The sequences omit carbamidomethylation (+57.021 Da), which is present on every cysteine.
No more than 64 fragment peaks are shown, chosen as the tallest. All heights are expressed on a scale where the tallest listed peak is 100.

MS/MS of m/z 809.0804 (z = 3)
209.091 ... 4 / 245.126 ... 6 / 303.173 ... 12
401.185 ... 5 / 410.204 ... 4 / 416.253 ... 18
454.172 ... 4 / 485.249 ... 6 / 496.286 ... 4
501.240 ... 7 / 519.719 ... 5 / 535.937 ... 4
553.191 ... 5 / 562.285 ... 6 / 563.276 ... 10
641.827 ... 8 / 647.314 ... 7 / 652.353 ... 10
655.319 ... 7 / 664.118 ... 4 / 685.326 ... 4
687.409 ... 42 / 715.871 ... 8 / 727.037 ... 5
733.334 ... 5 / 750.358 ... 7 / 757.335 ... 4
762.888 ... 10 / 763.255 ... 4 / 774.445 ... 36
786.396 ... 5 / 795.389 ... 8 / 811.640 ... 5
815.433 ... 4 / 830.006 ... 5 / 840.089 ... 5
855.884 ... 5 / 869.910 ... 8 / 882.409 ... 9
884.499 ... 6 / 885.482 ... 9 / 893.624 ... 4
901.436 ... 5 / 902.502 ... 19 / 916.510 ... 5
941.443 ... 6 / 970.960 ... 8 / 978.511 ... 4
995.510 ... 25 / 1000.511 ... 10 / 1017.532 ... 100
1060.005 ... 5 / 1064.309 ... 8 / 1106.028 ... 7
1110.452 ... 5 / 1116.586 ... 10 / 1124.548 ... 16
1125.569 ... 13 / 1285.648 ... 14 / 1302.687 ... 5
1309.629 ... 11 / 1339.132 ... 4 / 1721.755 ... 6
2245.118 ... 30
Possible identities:
#1 ILNAHMDSLQWVDQSSALLQR (prob. 0.99)
Chemical formula: C105H169N31O33S | Error: -1.1 ppm | Backbone bonds with an ion: 11 of 20 | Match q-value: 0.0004 | Protein: Nuclear pore glycoprotein p62 (Nup62, Q63850) | Protein positions: 481-501 | Organism: Mus musculus | Neutral mass: 2424.219 Da
Ions assigned:
- y2, 303.173
- y3, 416.253
- y6, 687.409
- y7, 774.445
- y8, 902.502
- y9, 1017.532
- y10, 1116.586
- y11, 1302.687
- y12 2+, 715.871
- b7, 795.389
- b8, 882.409
- b9, 995.510
- b10 2+, 562.285
- b11, 1309.629
- b11 2+, 655.319
- b15 2+, 869.910
- y8-H2O, 884.499
- y8-NH3, 885.482
- y9-NH3, 1000.511
- y11-NH3, 1285.648

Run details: Organism of origin: Mus musculus. Experimental condition: material: sperm from caudal epididymis; time: 8 weeks old; multiplexed genotypes: Tmem232 knockout and wild type. Peptides were produced with trypsin as the protease. Instrument | timsTOF Pro. Where isotope peaks gave a fragment's charge, it was converted to its singly charged m/z.